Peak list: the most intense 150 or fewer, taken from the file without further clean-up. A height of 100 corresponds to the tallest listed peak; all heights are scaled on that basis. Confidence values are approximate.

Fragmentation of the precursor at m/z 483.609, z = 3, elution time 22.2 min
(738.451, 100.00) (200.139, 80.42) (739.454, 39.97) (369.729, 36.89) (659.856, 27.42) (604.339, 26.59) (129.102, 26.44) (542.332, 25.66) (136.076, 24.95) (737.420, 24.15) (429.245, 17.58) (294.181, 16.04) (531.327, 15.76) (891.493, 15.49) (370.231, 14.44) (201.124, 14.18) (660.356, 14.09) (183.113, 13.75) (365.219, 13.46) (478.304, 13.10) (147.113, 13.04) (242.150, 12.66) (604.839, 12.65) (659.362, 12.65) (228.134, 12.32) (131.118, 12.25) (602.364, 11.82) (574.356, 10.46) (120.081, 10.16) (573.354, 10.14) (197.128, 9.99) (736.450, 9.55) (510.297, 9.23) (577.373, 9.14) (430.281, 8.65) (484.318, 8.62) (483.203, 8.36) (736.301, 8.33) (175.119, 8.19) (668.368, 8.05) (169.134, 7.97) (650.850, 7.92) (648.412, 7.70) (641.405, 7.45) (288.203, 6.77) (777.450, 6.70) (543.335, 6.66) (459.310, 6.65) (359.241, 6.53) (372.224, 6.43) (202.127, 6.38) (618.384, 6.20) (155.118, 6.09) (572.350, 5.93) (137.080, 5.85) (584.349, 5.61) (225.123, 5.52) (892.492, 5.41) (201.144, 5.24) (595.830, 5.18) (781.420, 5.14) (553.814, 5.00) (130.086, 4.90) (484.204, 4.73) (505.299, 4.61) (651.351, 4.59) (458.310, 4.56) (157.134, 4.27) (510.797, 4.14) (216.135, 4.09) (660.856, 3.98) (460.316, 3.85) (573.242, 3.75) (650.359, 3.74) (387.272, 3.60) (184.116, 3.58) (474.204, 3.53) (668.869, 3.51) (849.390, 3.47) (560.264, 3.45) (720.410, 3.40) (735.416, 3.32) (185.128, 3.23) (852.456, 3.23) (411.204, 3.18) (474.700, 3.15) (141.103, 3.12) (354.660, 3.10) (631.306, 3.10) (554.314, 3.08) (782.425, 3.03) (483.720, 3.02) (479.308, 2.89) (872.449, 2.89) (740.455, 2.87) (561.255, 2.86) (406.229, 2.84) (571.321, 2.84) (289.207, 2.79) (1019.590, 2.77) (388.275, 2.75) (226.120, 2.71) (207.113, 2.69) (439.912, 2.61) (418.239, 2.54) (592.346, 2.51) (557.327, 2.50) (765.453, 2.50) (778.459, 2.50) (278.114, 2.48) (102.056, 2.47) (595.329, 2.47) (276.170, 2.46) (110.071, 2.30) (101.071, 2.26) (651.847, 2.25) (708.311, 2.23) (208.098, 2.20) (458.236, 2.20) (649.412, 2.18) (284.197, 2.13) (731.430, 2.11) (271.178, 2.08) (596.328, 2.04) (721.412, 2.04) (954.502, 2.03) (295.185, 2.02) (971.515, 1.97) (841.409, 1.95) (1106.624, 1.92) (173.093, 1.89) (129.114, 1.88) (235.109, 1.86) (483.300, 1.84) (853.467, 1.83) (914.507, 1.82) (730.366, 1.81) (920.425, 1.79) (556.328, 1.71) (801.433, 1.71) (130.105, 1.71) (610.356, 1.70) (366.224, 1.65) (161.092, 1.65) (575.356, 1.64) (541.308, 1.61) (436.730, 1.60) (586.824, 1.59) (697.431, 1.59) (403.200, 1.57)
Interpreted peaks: 147.113 [y1 +K], 294.181 [y2 +F], 365.219 [y3 +A], 183.113 [y3^2], 478.304 [y4 +L], 577.373 [y5 +V], 648.412 [y6 +A], 777.450 [y7 +E], 891.493 [y8 +N], 1019.590 [y9 +K], 510.297 [y9^2], 1106.624 [y10 +S], 553.814 [y10^2], 604.339 [y11^2 +T], 668.368 [y12^2 +Q], 242.150 [b2 +IQ], 872.449 [b8], 436.730 [b8^2], 971.515 [b9 +V], 129.102 [y1-H2O], 130.086 [y1-NH3], 276.170 [y2-H2O], 595.329 [y11-H2O^2], 595.830 [y11-NH3^2], 659.362 [y12-H2O^2], 659.856 [y12-NH3^2], 225.123 [b2-NH3], 284.197 [internal AVL], 101.071 [imm. Q], 102.056 [imm. E], 120.081 [imm. F], 130.105 [y1-H2O iso1], 295.185 [y2 iso1], 366.224 [y3 iso1], 479.308 [y4 iso1], 510.797 [y9^2 iso1], 554.314 [y10^2 iso1], 596.328 [y11-NH3^2 iso1], 604.839 [y11^2 iso1], 649.412 [y6 iso1], 660.356 [y12-NH3^2 iso1], 660.856 [y12-NH3^2 iso2], 668.869 [y12^2 iso1], 778.459 [y7 iso1], 892.492 [y8 iso1]
Likeliest peptide: IQTSKNEAVLAFK
Reliability: confident
Alternatives: none found
Chemical formula: C65H109N17O20
Monoisotopic mass: 1447.8035 Da
Intensity explained: 30%
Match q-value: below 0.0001
Neutral mass: 1447.805 Da
Probably mixed in: ANSHYYIATAAIR, 3+, precursor 484.25. Ions: 175.119 [y1], 288.203 [y2], 359.241 [y3], 430.281 [y4], 531.327 [y5], 573.242 [b5], 602.364 [y6], 736.301 [b6], 849.390 [b7], 920.425 [b8]

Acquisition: Species listed for the study: Cellulophaga lytica and Pseudosulfitobacter pseudonitzschiae. Sample details: material: cells from agar colonies; medium: RMAR agar (1.2% agar). Proteins were proteolysed with trypsin. The instrument in this experiment was Orbitrap Exploris 480; ions were fragmented by HCD.